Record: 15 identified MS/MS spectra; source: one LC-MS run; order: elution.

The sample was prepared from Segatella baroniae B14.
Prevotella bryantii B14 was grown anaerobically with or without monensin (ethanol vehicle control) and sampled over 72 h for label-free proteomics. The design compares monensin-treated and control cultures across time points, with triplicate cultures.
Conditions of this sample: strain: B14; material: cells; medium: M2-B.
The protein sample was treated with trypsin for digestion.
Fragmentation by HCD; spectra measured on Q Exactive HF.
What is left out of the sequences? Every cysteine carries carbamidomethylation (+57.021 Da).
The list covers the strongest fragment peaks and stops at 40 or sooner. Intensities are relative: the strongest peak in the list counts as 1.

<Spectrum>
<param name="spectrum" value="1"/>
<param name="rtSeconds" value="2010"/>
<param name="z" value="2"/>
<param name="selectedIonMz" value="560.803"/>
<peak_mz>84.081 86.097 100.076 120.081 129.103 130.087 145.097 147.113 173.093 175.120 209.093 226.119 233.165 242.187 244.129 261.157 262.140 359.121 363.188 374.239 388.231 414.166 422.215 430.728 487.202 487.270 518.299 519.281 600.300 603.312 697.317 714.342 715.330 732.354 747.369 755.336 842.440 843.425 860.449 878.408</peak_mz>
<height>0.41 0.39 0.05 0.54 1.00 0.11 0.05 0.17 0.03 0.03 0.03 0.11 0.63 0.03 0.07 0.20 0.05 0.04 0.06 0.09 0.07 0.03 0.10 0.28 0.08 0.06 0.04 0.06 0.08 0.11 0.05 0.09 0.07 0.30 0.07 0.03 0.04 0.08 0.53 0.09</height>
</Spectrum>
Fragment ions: 147.113 -> y1+, 374.239 -> y3+, 603.312 -> y5+, 732.354 -> y6+, 487.270 -> y8++, 261.157 -> b2+, 518.299 -> b4+, 747.369 -> b6+, 860.449 -> b7+, 430.728 -> b7++, 129.103 -> y1-H2O+, 130.087 -> y1-NH3+, 244.129 -> y2-NH3+, 714.342 -> y6-H2O+, 715.330 -> y6-NH3+, 842.440 -> b7-H2O+, 843.425 -> b7-NH3+, 422.215 -> b7-NH3++, 233.165 -> a2+, 242.187 -> int(IK), 359.121 -> int(END), 84.081 -> immonium K-NH3, 86.097 -> immonium L/I, 120.081 -> immonium F
Best candidate: FIKENDLNK
Certainty: confident, 99%
Close rivals: none

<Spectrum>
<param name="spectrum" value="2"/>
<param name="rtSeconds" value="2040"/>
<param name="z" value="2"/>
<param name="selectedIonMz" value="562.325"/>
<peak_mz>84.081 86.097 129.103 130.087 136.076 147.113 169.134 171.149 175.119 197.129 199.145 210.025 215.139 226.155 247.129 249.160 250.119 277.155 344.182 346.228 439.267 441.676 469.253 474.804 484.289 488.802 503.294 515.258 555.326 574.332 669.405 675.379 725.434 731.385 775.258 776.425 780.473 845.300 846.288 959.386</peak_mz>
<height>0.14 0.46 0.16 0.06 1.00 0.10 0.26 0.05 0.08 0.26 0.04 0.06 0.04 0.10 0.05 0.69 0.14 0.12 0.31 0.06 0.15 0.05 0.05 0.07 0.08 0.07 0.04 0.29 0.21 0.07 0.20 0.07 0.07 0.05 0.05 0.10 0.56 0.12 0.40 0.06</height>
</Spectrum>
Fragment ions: 175.119 -> y1+, 725.434 -> y6+, 199.145 -> b2+, 171.149 -> a2+, 84.081 -> immonium K-NH3
Best candidate: VVEAPKPVER
Certainty: probable, 90%
Close rivals: none
Another precursor seems to contribute: ISM(+15.99)TTASLQR [z=2] - 503.294 -> y4+, 574.332 -> y5+, 675.379 -> y6+, 776.425 -> y7+

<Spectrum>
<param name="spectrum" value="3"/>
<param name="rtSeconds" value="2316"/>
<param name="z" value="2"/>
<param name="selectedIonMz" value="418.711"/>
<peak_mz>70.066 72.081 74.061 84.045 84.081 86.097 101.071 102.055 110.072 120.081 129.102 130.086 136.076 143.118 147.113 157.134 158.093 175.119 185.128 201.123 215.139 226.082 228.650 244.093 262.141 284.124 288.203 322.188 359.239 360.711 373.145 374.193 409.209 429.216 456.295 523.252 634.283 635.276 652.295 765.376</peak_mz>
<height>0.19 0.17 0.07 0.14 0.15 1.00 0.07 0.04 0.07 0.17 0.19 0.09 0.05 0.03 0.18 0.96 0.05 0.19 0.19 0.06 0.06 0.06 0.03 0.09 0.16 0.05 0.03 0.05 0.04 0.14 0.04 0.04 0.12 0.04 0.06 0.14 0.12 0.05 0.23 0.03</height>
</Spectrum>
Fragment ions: 147.113 -> y1+, 262.141 -> y2+, 409.209 -> y3+, 523.252 -> y4+, 652.295 -> y5+, 765.376 -> y6+, 185.128 -> b2+, 129.102 -> y1-H2O+, 130.086 -> y1-NH3+, 634.283 -> y5-H2O+, 157.134 -> a2+, 226.082 -> int(EN-H2O), 244.093 -> int(EN), 84.045 -> immonium E-H2O, 84.081 -> immonium K-NH3, 86.097 -> immonium L/I, 102.055 -> immonium E, 120.081 -> immonium F
Best candidate: ALENFDK
Certainty: confident, 99%
Close rivals: none

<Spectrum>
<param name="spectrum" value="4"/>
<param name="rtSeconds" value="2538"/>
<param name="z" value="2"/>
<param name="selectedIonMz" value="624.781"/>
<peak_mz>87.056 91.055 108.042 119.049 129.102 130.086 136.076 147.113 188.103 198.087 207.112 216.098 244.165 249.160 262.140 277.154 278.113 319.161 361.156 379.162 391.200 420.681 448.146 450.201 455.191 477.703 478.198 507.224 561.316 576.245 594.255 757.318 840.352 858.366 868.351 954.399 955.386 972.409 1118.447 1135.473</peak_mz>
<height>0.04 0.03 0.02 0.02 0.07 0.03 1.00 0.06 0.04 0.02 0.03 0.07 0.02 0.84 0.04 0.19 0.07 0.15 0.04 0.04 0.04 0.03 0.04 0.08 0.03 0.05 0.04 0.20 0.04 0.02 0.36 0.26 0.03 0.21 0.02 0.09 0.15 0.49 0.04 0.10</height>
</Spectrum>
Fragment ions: 147.113 -> y1+, 262.140 -> y2+, 319.161 -> y3+, 450.201 -> y4+, 507.224 -> y5+, 594.255 -> y6+, 757.318 -> y7+, 379.162 -> y7++, 858.366 -> y8+, 972.409 -> y9+, 1135.473 -> y10+, 277.154 -> b2+, 391.200 -> b3+, 129.102 -> y1-H2O+, 130.086 -> y1-NH3+, 576.245 -> y6-H2O+, 840.352 -> y8-H2O+, 420.681 -> y8-H2O++, 954.399 -> y9-H2O+, 955.386 -> y9-NH3+, 477.703 -> y9-H2O++, 478.198 -> y9-NH3++, 1118.447 -> y10-NH3+, 249.160 -> a2+, 188.103 -> int(NT-CO), 198.087 -> int(NT-H2O), 216.098 -> int(NT), 278.113 -> int(YN), 87.056 -> immonium N, 136.076 -> immonium Y
Best candidate: LYNTYSGMGDK
Certainty: confident, 99%
Close rivals: none

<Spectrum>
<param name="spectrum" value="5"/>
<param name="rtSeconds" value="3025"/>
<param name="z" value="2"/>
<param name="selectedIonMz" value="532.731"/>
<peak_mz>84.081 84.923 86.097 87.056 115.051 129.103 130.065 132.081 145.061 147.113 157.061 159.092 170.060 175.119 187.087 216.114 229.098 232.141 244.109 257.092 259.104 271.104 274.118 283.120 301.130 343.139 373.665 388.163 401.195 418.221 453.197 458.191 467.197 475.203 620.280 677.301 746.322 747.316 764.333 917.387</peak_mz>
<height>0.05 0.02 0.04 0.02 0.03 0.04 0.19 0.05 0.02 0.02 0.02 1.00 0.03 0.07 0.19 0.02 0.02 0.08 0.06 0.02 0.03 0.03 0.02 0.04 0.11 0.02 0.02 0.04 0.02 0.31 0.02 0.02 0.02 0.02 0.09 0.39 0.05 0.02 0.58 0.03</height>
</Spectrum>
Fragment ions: 175.119 -> y1+, 232.141 -> y2+, 418.221 -> y3+, 620.280 -> y5+, 677.301 -> y6+, 764.333 -> y7+, 115.051 -> b2+, 301.130 -> b3+, 388.163 -> b4+, 401.195 -> y3-NH3+, 746.322 -> y7-H2O+, 373.665 -> y7-H2O++, 467.197 -> y8-NH3++, 283.120 -> b3-H2O+, 87.056 -> a2+, 145.061 -> int(SG), 216.114 -> int(GW-CO), 244.109 -> int(GW), 274.118 -> int(WS), 159.092 -> immonium W
Best candidate: GGWSGSDWGR
Certainty: confident, 99%
Close rivals: none

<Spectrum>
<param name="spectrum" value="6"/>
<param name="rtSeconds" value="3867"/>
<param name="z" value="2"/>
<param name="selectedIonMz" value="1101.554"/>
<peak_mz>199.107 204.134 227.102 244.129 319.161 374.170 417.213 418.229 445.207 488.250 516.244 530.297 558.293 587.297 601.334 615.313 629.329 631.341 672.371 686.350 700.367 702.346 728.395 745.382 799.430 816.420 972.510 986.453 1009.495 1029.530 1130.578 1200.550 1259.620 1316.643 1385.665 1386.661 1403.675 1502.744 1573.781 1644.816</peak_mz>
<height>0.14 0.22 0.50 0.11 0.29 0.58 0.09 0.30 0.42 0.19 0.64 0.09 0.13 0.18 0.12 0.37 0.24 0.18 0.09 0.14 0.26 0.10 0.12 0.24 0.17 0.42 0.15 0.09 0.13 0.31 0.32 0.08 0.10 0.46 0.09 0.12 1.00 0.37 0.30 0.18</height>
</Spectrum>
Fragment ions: 204.134 -> y2+, 319.161 -> y3+, 418.229 -> y4+, 631.341 -> y6+, 745.382 -> y7+, 816.420 -> y8+, 972.510 -> y10+, 1029.530 -> y11+, 1130.578 -> y12+, 1259.620 -> y13+, 1316.643 -> y14+, 1403.675 -> y15+, 702.346 -> y15++, 1502.744 -> y16+, 1573.781 -> y17+, 1644.816 -> y18+, 1009.495 -> y21++, 558.293 -> b5+, 629.329 -> b6+, 700.367 -> b7+, 799.430 -> b8+, 1385.665 -> y15-H2O+, 530.297 -> a5+, 601.334 -> a6+, 672.371 -> a7+, 199.107 -> int(PE-CO), 227.102 -> int(PE), 244.129 -> int(VSG), 374.170 -> int(PEF), 445.207 -> int(APEF), 516.244 -> int(PEFAA), 615.313 -> int(PEFAAV), 1386.661 -> y15-H2O+ 13C
Best candidate: LAPEFAAVSGETGGVANNVVDGK
Certainty: confident, 99%
Close rivals: none

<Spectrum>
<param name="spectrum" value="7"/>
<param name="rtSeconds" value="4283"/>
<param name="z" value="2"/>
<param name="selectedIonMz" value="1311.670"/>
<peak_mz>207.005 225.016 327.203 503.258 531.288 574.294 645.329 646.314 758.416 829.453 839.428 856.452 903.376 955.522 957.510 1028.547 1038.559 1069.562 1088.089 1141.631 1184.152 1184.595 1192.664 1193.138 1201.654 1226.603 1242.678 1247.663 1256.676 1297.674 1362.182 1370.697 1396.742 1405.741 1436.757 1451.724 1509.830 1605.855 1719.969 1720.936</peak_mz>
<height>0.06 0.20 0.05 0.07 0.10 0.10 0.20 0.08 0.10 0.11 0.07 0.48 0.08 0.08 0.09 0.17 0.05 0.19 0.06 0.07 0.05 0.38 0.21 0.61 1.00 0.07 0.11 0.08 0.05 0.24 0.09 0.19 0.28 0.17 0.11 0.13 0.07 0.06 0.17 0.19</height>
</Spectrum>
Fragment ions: 531.288 -> y5+, 646.314 -> y6+, 856.452 -> y8+, 955.522 -> y9+, 1069.562 -> y10+, 1184.595 -> y11+, 1297.674 -> y12+, 1396.742 -> y13+, 1509.830 -> y14+, 1719.969 -> y16+, 903.376 -> b10+, 1226.603 -> b13+, 839.428 -> y8-NH3+
Best candidate: GGSSLNASNDPLIVIDNVPIDNNGVK
Certainty: probable, 90%
Close rivals: none

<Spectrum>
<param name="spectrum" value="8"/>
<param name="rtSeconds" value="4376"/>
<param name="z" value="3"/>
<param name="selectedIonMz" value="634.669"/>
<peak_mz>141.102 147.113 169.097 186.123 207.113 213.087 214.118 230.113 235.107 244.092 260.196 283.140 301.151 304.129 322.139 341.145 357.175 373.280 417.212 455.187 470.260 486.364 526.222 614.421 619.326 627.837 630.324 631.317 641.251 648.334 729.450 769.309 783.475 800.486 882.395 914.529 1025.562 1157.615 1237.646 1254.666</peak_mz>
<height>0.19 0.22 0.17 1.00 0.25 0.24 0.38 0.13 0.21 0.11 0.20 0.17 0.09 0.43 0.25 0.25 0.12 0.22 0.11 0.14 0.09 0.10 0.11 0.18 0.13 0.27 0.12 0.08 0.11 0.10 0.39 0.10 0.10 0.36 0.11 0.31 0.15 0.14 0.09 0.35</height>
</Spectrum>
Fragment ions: 147.113 -> y1+, 260.196 -> y2+, 373.280 -> y3+, 486.364 -> y4+, 614.421 -> y5+, 729.450 -> y6+, 800.486 -> y7+, 914.529 -> y8+, 1157.615 -> y10+, 1254.666 -> y11+, 627.837 -> y11++, 214.118 -> b2+, 301.151 -> b3+, 648.334 -> b6+, 1025.562 -> y9-NH3+, 1237.646 -> y11-NH3+, 619.326 -> y11-NH3++, 283.140 -> b3-H2O+, 630.324 -> b6-H2O+, 186.123 -> a2+, 207.113 -> int(SF-CO), 213.087 -> int(PD), 235.107 -> int(SF), 244.092 -> int(DQ), 304.129 -> int(SFS-H2O), 322.139 -> int(SFS), 341.145 -> int(PDQ), 357.175 -> int(DQI), 455.187 -> int(PDQN), 470.260 -> int(DQIL), 526.222 -> int(PDQNA), 641.251 -> int(PDQNAD)
Best candidate: NVSFSLPDQNADQILIK
Certainty: confident, 99%
Close rivals: none

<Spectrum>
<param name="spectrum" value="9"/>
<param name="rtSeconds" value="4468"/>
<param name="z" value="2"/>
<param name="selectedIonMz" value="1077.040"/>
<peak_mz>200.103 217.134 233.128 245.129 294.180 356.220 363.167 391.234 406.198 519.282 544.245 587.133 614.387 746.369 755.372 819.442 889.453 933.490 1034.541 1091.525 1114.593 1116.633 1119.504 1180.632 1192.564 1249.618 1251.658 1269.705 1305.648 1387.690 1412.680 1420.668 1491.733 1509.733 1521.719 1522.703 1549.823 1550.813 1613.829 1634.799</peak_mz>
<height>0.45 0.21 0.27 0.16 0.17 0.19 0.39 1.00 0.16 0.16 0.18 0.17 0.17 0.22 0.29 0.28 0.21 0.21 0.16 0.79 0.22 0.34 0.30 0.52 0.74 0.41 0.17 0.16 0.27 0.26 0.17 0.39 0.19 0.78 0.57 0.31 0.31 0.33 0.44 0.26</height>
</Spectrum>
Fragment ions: 889.453 -> y8+, 1091.525 -> y10+, 1192.564 -> y11+, 1305.648 -> y12+, 1420.668 -> y13+, 1521.719 -> y14+, 1634.799 -> y15+, 356.220 -> b3+, 519.282 -> b4+, 245.129 -> y2-NH3+, 406.198 -> int(LEY)
Best candidate: ILEYLTDLTSDSNQLQGSR
Certainty: probable, 90%
Close rivals: none

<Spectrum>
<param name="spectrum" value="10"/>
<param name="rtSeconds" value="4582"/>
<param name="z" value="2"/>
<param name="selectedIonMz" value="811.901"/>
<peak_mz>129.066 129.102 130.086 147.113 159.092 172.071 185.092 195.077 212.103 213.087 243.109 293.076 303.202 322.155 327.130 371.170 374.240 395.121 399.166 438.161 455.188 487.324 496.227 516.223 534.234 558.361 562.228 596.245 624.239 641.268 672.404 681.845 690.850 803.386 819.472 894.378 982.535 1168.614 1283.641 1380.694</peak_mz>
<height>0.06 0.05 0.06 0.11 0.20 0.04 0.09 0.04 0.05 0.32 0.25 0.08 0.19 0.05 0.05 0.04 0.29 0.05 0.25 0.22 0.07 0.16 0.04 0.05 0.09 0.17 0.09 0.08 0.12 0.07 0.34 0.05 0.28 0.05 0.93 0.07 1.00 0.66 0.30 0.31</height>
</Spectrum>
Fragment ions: 147.113 -> y1+, 303.202 -> y3+, 374.240 -> y4+, 487.324 -> y5+, 558.361 -> y6+, 672.404 -> y7+, 819.472 -> y8+, 982.535 -> y9+, 1168.614 -> y10+, 1283.641 -> y11+, 1380.694 -> y12+, 690.850 -> y12++, 129.066 -> b2+, 243.109 -> b3+, 455.188 -> b5+, 641.268 -> b6+, 129.102 -> y1-H2O+, 130.086 -> y1-NH3+, 681.845 -> y12-H2O++, 438.161 -> b5-NH3+, 624.239 -> b6-NH3+, 803.386 -> prec-NH3++, 172.071 -> int(GN), 185.092 -> int(PD-CO), 212.103 -> int(NP), 213.087 -> int(PD), 327.130 -> int(NPD), 399.166 -> int(PDW), 562.228 -> int(PDWY), 159.092 -> immonium W
Best candidate: AGNPDWYFNALAGVK
Certainty: confident, 99%
Close rivals: none

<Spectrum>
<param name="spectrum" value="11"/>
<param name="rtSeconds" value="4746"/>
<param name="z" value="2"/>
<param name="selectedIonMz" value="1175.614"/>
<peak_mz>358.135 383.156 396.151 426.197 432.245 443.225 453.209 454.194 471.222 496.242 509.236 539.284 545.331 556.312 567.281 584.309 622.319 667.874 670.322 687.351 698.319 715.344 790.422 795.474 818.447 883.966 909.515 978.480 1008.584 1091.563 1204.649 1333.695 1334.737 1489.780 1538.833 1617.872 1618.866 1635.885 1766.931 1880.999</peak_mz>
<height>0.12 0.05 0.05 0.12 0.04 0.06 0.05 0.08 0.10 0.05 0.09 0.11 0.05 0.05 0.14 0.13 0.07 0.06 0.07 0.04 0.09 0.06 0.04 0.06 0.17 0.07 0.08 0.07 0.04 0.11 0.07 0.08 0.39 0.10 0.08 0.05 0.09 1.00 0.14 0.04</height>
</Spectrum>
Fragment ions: 432.245 -> y4+, 545.331 -> y5+, 795.474 -> y7+, 909.515 -> y8+, 1008.584 -> y9+, 1334.737 -> y12+, 667.874 -> y12++, 1538.833 -> y14+, 1635.885 -> y15+, 818.447 -> y15++, 1766.931 -> y16+, 883.966 -> y16++, 358.135 -> b4+, 471.222 -> b5+, 584.309 -> b6+, 715.344 -> b7+, 1617.872 -> y15-H2O+, 1618.866 -> y15-NH3+, 453.209 -> b5-H2O+, 454.194 -> b5-NH3+, 567.281 -> b6-NH3+, 698.319 -> b7-NH3+, 443.225 -> a5+, 556.312 -> a6+, 687.351 -> a7+
Best candidate: AGNDLLMPGFPTQVNHIIEGVK
Certainty: confident, 99%
Close rivals: none

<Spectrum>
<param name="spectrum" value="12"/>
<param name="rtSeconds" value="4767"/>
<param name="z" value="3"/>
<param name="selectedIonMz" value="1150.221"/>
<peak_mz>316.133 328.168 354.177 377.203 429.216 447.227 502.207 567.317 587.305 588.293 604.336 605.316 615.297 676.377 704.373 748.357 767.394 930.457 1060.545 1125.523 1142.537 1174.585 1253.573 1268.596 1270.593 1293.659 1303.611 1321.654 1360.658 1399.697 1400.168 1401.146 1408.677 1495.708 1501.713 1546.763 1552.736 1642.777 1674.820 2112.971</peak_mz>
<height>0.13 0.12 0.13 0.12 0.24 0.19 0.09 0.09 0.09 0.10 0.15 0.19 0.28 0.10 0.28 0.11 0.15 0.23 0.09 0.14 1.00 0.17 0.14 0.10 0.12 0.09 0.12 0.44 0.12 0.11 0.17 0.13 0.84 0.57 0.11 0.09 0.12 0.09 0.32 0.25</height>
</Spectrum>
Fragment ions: 377.203 -> y3+, 604.336 -> y5+, 767.394 -> y6+, 930.457 -> y7+, 1142.537 -> y9+, 1270.593 -> y10+, 1495.708 -> y12+, 748.357 -> y12++, 1642.777 -> y13+, 2112.971 -> y18+, 1125.523 -> y19++, 1303.611 -> y23++, 1408.677 -> y25++, 1501.713 -> y26++, 447.227 -> b4+, 587.305 -> y5-NH3+, 1253.573 -> y10-NH3+, 1400.168 -> y25-NH3++, 328.168 -> b3-H2O+, 429.216 -> b4-H2O+, 615.297 -> b5-H2O+, 1674.820 -> b16-H2O+, 354.177 -> int(PQQ), 567.317 -> int(PIAAVD)
Best candidate: LTMTWPIAAVDHPSTANFPQQPDYYNLTEK
Certainty: probable, 90%
Close rivals: none

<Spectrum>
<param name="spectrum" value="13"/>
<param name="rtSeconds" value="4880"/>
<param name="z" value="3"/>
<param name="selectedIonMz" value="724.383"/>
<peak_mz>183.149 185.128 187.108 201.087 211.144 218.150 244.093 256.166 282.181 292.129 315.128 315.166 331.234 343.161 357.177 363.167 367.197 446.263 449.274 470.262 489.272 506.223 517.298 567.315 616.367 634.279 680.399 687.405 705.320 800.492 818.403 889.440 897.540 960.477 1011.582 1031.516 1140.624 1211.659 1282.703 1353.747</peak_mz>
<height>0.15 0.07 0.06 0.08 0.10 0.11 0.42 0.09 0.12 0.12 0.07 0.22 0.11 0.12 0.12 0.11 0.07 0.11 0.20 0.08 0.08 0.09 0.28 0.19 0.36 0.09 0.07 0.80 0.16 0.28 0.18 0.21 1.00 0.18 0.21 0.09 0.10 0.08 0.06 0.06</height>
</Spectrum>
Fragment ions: 218.150 -> y2+, 331.234 -> y3+, 446.263 -> y4+, 517.298 -> y5+, 616.367 -> y6+, 687.405 -> y7+, 800.492 -> y8+, 897.540 -> y9+, 449.274 -> y9++, 1011.582 -> y10+, 1140.624 -> y11+, 1211.659 -> y12+, 1282.703 -> y13+, 1353.747 -> y14+, 244.093 -> b3+, 343.161 -> b4+, 506.223 -> b5+, 634.279 -> b6+, 705.320 -> b7+, 818.403 -> b8+, 889.440 -> b9+, 960.477 -> b10+, 1031.516 -> b11+, 315.166 -> a4+, 183.149 -> int(PL-CO), 185.128 -> int(AL), 201.087 -> int(AE), 211.144 -> int(PL), 256.166 -> int(ALA), 282.181 -> int(PLA), 292.129 -> int(YQ), 315.128 -> int(AEN), 357.177 -> int(AVAD), 363.167 -> int(YQA), 567.315 -> int(PLAVAD)
Best candidate: AGDVYQALAAAENPLAVADIAK
Certainty: confident, 99%
Close rivals: none

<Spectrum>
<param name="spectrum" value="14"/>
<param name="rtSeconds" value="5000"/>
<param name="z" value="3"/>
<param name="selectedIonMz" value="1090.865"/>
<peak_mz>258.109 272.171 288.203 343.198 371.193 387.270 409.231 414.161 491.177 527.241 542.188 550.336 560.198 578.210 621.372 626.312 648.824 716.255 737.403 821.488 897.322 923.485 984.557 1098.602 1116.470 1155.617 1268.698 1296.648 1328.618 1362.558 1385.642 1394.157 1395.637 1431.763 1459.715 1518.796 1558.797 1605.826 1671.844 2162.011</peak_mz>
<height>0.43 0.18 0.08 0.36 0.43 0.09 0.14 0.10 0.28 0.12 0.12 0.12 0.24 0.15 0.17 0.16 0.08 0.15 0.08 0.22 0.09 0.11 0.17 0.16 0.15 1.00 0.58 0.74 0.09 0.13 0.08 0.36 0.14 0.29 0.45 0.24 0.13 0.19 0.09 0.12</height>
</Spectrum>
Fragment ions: 272.171 -> y2+, 409.231 -> y3+, 737.403 -> y6+, 923.485 -> y7+, 1296.648 -> y10+, 648.824 -> y10++, 1459.715 -> y11+, 1558.797 -> y12+, 2162.011 -> y17+, 1394.157 -> y23++, 258.109 -> b3+, 371.193 -> b4+, 1385.642 -> y23-NH3++, 343.198 -> a4+, 414.161 -> int(PNSD), 626.312 -> int(PNSDIV)
Best candidate: AADIIPNSDIVCTNDLVYPFEWSQIHPR
Certainty: probable, 90%
Close rivals: none

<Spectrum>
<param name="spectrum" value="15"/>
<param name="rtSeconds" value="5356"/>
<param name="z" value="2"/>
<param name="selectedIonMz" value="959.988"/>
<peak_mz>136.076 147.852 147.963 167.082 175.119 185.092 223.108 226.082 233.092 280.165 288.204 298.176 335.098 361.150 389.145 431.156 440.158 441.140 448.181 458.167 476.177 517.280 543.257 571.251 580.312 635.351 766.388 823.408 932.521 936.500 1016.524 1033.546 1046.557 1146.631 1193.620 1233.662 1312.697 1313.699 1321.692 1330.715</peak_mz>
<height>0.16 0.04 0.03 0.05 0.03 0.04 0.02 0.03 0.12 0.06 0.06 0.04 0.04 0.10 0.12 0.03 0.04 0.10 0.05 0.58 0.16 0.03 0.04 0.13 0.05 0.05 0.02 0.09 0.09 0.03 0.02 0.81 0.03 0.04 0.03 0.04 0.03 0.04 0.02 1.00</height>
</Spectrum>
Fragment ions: 175.119 -> y1+, 288.204 -> y2+, 580.312 -> y4+, 766.388 -> y5+, 823.408 -> y6+, 936.500 -> y7+, 1033.546 -> y8+, 517.280 -> y8++, 1146.631 -> y9+, 1233.662 -> y10+, 1330.715 -> y11+, 226.082 -> b2+, 389.145 -> b3+, 476.177 -> b4+, 1016.524 -> y8-NH3+, 1312.697 -> y11-H2O+, 1313.699 -> y11-NH3+, 458.167 -> b4-H2O+, 571.251 -> b5-H2O+, 361.150 -> a3+, 448.181 -> a4+, 167.082 -> int(PS-H2O), 185.092 -> int(PS), 280.165 -> int(SLP-H2O), 298.176 -> int(SLP), 136.076 -> immonium Y
Best candidate: (-17.03)-QNYSLPSLPIGWYEIR
Certainty: confident, 99%
Close rivals: none